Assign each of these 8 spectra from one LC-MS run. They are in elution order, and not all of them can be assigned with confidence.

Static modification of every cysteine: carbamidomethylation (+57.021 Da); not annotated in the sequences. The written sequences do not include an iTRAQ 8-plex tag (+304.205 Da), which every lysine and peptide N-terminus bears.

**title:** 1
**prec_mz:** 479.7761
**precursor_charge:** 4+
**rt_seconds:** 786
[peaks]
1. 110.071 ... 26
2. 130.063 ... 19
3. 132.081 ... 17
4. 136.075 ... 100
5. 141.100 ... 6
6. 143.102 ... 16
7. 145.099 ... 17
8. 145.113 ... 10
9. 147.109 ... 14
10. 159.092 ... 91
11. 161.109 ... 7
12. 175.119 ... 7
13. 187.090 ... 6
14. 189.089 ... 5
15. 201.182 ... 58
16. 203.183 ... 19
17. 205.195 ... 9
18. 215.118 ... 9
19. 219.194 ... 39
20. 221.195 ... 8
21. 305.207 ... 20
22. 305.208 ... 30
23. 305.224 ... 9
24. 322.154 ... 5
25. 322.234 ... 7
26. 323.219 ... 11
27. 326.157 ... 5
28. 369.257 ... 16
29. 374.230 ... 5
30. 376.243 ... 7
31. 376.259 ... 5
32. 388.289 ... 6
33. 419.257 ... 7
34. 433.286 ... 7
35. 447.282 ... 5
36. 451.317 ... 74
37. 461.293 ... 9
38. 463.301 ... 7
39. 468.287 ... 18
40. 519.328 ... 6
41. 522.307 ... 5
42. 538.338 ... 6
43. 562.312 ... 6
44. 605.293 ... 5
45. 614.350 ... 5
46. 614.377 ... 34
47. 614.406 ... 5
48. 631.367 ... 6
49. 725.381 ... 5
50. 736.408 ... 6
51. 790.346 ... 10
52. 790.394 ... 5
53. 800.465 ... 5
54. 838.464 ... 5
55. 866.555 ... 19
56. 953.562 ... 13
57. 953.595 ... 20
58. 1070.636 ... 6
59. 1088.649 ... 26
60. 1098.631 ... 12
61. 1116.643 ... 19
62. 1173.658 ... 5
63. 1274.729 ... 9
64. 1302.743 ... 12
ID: KESYWYK
Match confidence: leaning
Peak annotations: immonium Y = 136.075 | immonium W = 159.092 | b1²⁺ = 369.257 | y1 = 451.317 | b3-H2O²⁺ = 468.287 | y2 = 614.377 | y3 = 800.465 | b2 = 866.555 | b3 = 953.595 | a4 = 1088.649 | b4-H2O = 1098.631 | b4 = 1116.643 | a5 = 1274.729 | b5 = 1302.743

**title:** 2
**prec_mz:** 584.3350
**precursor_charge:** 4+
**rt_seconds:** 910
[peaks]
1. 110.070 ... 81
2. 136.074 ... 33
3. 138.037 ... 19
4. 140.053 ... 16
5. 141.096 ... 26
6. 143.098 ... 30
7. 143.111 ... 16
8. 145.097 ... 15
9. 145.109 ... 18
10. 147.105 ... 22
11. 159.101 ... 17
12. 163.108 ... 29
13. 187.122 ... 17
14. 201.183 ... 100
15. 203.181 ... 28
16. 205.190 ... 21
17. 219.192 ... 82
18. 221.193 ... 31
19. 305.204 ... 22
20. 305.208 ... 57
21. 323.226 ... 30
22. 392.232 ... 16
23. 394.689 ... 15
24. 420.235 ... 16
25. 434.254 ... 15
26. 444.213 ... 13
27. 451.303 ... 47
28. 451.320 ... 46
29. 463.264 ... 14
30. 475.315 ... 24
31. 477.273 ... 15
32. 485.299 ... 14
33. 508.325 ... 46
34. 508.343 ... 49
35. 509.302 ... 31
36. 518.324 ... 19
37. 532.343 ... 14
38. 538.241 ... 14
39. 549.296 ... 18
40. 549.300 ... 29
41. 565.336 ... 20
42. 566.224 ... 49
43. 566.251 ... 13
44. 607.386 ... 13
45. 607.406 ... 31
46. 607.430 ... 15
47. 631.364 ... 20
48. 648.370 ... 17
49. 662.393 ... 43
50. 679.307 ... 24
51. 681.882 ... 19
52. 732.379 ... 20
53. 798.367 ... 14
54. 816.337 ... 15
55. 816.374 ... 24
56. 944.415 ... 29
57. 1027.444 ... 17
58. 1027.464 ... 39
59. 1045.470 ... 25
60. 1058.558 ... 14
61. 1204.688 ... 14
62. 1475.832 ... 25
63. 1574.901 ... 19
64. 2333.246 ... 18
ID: unassigned

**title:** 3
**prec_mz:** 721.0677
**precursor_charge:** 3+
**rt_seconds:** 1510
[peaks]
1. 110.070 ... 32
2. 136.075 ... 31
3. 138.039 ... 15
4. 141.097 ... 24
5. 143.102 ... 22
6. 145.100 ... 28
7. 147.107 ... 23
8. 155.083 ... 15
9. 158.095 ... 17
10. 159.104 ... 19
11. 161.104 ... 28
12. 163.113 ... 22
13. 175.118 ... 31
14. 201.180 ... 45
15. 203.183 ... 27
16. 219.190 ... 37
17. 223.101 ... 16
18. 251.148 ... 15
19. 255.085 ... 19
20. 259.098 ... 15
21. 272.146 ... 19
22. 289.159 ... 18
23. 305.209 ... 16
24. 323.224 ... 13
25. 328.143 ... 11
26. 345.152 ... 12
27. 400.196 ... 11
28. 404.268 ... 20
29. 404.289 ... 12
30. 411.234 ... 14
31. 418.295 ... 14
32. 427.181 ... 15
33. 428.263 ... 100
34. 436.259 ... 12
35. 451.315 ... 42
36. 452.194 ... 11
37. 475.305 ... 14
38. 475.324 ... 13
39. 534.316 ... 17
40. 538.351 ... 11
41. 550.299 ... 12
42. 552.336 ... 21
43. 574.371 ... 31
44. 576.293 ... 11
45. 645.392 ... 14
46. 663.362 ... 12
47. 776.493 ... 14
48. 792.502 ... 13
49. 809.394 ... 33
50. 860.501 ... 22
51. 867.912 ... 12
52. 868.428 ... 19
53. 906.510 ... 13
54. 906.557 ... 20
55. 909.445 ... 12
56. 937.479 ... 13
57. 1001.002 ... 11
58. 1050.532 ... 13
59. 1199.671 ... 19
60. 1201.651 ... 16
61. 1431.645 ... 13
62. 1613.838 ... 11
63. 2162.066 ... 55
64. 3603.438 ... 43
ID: none found

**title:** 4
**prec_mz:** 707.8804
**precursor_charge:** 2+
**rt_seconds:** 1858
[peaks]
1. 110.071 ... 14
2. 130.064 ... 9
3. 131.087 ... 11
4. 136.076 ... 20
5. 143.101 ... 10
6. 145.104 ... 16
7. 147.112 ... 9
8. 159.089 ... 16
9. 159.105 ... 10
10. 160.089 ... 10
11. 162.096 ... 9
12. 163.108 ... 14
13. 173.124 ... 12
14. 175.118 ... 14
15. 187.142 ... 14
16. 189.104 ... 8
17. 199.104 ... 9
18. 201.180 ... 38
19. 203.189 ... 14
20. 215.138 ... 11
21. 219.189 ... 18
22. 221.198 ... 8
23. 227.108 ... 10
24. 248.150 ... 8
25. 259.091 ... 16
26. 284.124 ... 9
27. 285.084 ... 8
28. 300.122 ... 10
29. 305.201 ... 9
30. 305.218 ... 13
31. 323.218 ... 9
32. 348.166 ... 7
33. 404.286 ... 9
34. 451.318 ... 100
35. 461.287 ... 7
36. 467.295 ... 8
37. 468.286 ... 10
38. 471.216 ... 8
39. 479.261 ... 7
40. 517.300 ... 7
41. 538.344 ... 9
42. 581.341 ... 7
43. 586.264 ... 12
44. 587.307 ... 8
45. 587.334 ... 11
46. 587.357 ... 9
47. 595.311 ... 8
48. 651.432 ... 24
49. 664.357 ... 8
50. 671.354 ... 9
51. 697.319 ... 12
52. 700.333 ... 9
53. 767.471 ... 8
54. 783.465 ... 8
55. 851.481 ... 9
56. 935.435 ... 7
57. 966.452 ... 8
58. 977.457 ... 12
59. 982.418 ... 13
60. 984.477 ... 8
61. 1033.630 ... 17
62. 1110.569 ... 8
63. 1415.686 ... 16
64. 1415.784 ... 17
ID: VEMGVFCIR
Match confidence: doubtful
Peak annotations: y1 = 175.118 | b1 = 404.286 | y4 = 595.311 | b3 = 664.357

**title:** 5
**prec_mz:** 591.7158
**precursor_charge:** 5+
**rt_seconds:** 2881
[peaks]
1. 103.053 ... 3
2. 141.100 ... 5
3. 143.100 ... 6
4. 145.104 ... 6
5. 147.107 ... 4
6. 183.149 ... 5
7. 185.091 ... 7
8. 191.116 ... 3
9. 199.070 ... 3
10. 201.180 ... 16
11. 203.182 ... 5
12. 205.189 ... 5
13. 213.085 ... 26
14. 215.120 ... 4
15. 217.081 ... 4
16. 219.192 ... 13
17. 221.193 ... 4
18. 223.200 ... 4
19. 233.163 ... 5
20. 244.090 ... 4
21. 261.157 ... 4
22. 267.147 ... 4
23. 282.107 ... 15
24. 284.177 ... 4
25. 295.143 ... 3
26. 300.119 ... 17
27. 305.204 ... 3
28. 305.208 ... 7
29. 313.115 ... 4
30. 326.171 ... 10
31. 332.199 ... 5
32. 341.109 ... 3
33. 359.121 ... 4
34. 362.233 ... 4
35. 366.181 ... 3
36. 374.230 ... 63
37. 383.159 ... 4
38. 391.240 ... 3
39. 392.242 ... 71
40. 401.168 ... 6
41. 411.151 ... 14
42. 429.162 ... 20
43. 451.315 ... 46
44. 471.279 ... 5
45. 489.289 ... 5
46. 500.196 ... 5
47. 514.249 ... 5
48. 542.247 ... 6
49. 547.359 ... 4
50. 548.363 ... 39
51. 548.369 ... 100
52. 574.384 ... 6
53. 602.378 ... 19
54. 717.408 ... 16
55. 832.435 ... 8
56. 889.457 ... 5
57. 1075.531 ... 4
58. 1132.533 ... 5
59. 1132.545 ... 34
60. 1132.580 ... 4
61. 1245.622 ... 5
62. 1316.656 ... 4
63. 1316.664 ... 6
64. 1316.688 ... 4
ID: none found

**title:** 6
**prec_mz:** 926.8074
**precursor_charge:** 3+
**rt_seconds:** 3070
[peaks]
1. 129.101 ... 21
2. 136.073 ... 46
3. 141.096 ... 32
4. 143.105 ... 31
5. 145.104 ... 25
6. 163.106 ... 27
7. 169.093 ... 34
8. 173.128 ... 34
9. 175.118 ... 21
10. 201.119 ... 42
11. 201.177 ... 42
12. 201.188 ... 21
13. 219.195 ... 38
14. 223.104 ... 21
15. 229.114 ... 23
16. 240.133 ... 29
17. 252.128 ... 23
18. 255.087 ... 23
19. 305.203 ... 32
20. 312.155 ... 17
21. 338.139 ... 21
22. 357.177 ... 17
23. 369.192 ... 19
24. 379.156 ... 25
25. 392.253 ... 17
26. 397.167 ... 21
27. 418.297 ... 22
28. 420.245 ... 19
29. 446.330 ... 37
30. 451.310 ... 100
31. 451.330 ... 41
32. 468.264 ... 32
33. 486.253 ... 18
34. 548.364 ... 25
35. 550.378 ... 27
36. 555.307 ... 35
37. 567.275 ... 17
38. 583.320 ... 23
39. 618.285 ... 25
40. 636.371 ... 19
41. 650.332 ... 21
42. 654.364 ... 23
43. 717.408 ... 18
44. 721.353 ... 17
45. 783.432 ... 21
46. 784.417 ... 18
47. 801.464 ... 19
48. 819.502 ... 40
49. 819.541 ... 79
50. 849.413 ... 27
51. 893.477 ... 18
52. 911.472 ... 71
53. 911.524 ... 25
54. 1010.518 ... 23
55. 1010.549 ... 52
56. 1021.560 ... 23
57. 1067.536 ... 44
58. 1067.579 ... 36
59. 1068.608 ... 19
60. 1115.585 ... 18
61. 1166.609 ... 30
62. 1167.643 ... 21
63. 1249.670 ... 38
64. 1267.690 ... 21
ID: ESEAQAQAMVNETLLQLEEANR
Match confidence: doubtful
Competing matches: SSIGRWSRAQASSAEGDYNK [doubtful]
The fragments do not clearly separate these candidates.
Peak annotations (top candidate): y1 = 175.118 | y6-H2O²⁺ = 357.177 | y5 = 618.285 | b3 = 650.332 | b4 = 721.353 | b5 = 849.413 | y9-H2O = 1067.579

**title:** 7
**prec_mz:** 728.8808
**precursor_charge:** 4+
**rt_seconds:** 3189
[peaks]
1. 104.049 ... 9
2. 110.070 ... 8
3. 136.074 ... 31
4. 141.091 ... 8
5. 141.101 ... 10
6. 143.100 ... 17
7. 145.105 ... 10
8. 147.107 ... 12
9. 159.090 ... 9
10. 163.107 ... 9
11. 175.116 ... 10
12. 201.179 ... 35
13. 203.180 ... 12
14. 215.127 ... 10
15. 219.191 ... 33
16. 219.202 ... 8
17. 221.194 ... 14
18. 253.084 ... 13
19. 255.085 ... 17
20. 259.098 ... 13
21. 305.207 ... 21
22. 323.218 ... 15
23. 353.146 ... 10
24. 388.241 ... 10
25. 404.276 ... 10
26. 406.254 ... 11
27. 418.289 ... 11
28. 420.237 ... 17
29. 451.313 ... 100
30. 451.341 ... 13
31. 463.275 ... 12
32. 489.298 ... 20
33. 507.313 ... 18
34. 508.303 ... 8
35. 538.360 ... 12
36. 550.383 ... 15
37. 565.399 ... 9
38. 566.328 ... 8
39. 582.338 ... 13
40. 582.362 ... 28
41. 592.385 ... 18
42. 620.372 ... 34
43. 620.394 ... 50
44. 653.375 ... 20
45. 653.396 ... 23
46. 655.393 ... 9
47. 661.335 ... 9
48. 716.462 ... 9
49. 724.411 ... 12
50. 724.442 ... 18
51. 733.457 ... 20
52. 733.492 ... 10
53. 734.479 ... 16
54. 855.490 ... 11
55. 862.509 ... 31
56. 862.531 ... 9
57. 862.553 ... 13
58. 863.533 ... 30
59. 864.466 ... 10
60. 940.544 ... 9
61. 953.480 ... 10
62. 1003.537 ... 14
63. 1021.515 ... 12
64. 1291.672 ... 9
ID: VHSVHGWLM[+15.9949]FNIFHYASDK
Match confidence: tentative
Peak annotations: immonium H = 110.070 | immonium Y = 136.074 | immonium W = 159.090 | b1 = 404.276 | y1 = 451.313 | y3 = 653.375 | y4 = 724.411

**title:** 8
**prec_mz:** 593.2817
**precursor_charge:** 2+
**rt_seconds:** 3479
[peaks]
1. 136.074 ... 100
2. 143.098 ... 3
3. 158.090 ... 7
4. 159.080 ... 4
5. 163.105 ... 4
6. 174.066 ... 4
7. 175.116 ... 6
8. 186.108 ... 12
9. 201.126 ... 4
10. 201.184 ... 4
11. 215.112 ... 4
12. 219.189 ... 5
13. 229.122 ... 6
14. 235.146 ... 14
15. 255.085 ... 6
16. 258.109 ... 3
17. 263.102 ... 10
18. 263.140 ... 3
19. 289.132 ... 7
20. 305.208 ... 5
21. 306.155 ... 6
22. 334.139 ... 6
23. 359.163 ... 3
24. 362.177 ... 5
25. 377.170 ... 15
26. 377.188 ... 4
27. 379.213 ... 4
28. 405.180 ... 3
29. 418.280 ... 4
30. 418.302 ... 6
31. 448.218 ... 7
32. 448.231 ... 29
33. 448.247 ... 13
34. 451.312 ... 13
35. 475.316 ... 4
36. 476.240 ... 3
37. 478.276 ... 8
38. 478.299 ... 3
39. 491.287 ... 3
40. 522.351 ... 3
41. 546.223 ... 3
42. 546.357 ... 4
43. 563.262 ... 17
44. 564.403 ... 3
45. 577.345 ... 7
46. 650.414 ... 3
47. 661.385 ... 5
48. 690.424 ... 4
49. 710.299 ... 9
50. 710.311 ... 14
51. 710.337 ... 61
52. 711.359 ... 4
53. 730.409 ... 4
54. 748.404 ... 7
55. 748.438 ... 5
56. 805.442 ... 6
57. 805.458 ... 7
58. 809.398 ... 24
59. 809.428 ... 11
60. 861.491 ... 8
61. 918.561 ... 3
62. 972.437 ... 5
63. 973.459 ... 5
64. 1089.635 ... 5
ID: unassigned

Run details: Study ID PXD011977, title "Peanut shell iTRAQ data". The sample comes from Arachis hypogaea. Sample conditions: run type: fraction series; material: shell; extract: high-pH reversed-phase peptide fraction; itraq channels: mixed treatment conditions. The proteins had been digested by trypsin. Which instrument? TripleTOF 5600.